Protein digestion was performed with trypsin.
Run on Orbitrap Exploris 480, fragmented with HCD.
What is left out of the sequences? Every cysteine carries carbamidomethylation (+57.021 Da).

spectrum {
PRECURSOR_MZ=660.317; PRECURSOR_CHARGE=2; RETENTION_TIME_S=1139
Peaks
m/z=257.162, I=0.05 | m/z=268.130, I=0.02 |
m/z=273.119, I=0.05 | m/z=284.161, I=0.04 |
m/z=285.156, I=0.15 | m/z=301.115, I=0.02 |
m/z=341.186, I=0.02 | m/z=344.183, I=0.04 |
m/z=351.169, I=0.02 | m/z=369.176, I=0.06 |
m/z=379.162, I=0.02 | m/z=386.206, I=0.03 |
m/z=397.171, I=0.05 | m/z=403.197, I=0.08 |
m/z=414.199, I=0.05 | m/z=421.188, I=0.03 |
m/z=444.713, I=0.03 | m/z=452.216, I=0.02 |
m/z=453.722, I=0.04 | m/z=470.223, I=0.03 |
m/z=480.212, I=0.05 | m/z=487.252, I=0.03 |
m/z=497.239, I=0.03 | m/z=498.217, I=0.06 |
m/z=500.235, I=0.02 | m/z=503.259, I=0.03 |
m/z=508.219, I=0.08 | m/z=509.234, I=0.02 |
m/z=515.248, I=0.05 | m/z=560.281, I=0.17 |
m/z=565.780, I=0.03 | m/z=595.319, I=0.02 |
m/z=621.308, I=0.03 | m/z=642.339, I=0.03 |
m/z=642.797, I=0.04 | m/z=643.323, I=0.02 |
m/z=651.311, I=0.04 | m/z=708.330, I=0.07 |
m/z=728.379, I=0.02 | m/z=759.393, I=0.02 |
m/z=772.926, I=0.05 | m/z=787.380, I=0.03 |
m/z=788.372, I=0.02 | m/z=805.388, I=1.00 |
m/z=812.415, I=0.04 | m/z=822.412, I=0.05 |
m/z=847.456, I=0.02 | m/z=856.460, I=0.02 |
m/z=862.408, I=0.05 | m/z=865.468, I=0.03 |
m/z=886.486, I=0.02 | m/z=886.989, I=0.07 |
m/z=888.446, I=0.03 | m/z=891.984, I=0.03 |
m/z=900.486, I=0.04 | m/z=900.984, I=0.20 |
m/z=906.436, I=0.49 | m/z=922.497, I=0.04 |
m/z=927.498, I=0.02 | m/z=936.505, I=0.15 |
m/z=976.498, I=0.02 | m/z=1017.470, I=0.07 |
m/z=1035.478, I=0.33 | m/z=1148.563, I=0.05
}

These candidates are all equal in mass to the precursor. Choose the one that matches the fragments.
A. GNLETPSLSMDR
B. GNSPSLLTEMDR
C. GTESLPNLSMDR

Final answer: A, GNLETPSLSMDR. Ion matches (b and y): 14 for A, 2 for B and 4 for C.

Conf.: 0.99
Ions assigned:
257.162  a3
268.130  b3-NH3
273.119  y2-NH3
285.156  b3
344.183  internal LET
386.206  a4
397.171  b4-NH3
403.197  y7++
414.199  b4
421.188  y3
444.713  y8-H2O++
453.722  y8++
487.252  a5
497.239  b5-H2O
498.217  b5-NH3
508.219  y4
509.234  y9-H2O++
515.248  b5
565.780  y10-H2O++
621.308  y5
651.311  precursor-H2O++
708.330  y6
787.380  y7-H2O
805.388  y7
812.415  b8
906.436  y8
1017.470  y9-H2O
1035.478  y9
1148.563  y10